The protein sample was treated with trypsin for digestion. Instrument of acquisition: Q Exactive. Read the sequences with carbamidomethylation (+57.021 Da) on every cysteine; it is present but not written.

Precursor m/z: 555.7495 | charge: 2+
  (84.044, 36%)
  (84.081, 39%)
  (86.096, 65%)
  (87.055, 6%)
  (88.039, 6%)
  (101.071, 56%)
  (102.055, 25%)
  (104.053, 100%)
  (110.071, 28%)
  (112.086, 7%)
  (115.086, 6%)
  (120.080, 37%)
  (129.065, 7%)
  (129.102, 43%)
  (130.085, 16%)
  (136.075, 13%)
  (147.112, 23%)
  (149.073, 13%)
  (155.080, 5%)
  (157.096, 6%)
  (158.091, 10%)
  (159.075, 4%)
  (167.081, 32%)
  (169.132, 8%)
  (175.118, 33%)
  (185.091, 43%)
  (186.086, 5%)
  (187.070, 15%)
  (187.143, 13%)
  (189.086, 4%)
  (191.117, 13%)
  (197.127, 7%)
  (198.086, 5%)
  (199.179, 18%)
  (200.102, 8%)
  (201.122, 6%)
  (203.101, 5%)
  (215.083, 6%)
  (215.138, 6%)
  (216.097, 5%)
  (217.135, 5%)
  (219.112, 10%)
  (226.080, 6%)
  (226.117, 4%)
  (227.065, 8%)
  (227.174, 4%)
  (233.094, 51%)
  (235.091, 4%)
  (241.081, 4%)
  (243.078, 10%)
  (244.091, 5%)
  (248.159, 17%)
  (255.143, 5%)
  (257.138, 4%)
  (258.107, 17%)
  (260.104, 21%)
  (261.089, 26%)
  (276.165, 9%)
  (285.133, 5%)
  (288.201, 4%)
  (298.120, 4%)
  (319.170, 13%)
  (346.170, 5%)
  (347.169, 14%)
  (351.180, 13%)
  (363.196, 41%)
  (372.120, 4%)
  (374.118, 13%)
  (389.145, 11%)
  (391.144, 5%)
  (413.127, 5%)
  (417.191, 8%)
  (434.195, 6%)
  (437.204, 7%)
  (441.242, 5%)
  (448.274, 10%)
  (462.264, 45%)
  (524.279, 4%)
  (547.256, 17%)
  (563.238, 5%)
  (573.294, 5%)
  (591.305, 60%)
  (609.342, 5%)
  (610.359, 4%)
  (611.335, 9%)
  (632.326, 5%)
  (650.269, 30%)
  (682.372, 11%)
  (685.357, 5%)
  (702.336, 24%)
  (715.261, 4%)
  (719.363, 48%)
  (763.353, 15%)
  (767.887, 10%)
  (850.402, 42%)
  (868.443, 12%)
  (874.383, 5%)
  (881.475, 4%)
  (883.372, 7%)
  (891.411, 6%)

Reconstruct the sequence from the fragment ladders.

In neutral form, the 2+ precursor at m/z 555.7495 has a mass of 1109.484 Da.

Starting from water plus a proton (19.018), the y series reads from the C-terminus:
y1 175.118: +156.100 = R
y2 276.165: +101.047 = T
y3 363.196: +87.031 = S
y4 462.264: +99.068 = V
y5 591.305: +129.041 = E
y6 719.363: +128.058 = Q
y7 850.402: +131.039 = M
What is left from the last y ion to MH+: 260.09 = a gap that may be E + M (this step gives no order)

These steps get as far as (260.09 Da)MQEVSTR, leaving the gaps open.

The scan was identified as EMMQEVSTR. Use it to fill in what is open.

260.09 = EM (calculated 260.083)
Its calculated mass is 1109.485 Da, and the precursor gives 1109.484.

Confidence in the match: high, 99%
Fragment matches: 84.04 is immonium E-H2O | 101.07 is immonium Q | 102.06 is a1 | 104.05 is immonium M | 112.09 is immonium R-NH3 | 158.09 is y1-NH3 | 175.12 is y1 | 233.09 is a2 | 243.08 is b2-H2O | 261.09 is b2 | 276.17 is y2 | 346.17 is y3-NH3 | 351.18 is y6-H2O++ | 363.20 is y3 | 374.12 is b3-H2O | 389.15 is internal MQE | 391.14 is internal MMQ | 417.19 is y7-NH3++ | 462.26 is y4 | 573.29 is y5-H2O | 591.31 is y5 | 702.34 is y6-NH3 | 719.36 is y6 | 850.40 is y7
Probably co-isolated: FAQISEDSGR (2+, m/z 555.27): 219.11 is b2 | 319.17 is y3 | 347.17 is b3 | 434.20 is y4 | 563.24 is y5 | 650.27 is y6 | 763.35 is y7 | 891.41 is y8